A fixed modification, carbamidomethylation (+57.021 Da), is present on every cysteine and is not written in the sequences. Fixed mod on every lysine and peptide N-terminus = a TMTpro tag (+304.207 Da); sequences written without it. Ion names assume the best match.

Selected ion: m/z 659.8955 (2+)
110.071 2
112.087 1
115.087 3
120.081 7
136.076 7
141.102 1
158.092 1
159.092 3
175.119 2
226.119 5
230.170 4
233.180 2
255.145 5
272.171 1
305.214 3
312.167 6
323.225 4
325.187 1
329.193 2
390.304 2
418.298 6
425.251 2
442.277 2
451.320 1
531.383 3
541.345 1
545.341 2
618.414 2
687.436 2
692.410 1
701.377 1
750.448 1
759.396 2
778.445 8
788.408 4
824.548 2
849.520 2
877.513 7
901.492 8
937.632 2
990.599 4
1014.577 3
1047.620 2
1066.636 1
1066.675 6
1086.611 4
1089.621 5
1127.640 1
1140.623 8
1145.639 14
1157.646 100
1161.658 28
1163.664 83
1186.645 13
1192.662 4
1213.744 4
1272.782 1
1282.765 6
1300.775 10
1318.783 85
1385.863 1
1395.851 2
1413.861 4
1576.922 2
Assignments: 175.119 is y1 +R; 272.171 is y2 +P; 329.193 is y3 +G; 442.277 is y4 +L; 541.345 is y5 +V; 701.377 is y6 +C; 788.408 is y7 +S; 901.492 is y8 +L; 418.298 is b1 +L; 531.383 is b2 +L; 618.414 is b3 +S; 778.445 is b4 +C; 877.513 is b5 +V; 990.599 is b6 +L; 1047.620 is b7 +G; 158.092 is y1-NH3; 255.145 is y2-NH3; 312.167 is y3-NH3; 425.251 is y4-NH3; 390.304 is a1; 750.448 is a4; 849.520 is a5; 1318.783 is precursor; 112.087 is Imm-R-NH3; 305.214 is whole tag
ID: LLSCVLGPR
Confidence: 0.90
Close rivals: -
Mods: only the fixed ones
Formula: C52[13C]7H104N14[15N]2O15S
Calculated monoisotopic mass: 1317.7763 Da
Mass error: +0.1 ppm
Explained intensity: 32%
Bonds covered: 8 of 8
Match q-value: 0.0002
Measured neutral mass: 1317.776 Da

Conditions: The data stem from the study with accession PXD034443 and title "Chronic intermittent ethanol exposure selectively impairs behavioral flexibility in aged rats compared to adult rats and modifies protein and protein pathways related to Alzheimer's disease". Species sampled: Rattus norvegicus. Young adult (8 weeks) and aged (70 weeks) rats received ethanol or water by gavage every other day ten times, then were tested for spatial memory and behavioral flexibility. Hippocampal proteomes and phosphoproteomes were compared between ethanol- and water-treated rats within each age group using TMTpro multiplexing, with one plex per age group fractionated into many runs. Conditions of this sample: material: hippocampus; time: young adult (8 weeks old at start); tmt mix: ethanol gavage and water gavage rats; fraction: 1. Enzymatic digestion was performed using trypsin. Run on Q Exactive HF.